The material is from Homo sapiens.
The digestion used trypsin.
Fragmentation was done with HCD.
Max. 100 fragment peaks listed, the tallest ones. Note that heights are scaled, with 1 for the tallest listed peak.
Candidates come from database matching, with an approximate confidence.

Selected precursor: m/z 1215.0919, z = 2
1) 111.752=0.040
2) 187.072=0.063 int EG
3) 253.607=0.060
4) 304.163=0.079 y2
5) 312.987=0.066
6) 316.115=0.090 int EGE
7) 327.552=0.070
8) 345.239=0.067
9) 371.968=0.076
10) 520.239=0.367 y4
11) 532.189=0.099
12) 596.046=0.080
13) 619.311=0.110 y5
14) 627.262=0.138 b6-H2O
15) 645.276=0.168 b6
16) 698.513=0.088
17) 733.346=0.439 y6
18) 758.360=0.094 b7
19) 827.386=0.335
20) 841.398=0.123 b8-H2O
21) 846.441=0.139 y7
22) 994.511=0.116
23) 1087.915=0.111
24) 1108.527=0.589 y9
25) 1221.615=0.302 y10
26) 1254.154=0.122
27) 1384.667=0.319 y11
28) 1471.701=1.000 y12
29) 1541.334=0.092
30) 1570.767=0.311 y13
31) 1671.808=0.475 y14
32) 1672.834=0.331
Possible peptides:
  ISEGEELTVSYIDFLNVSEER, probability 99%
Chemical formula: C106H165N25O40
Theoretical neutral mass: 2428.1646 Da
Error: +1.9 ppm
Bond coverage: 12 of 20
Organism: Homo sapiens
Observed mass: 2428.169 Da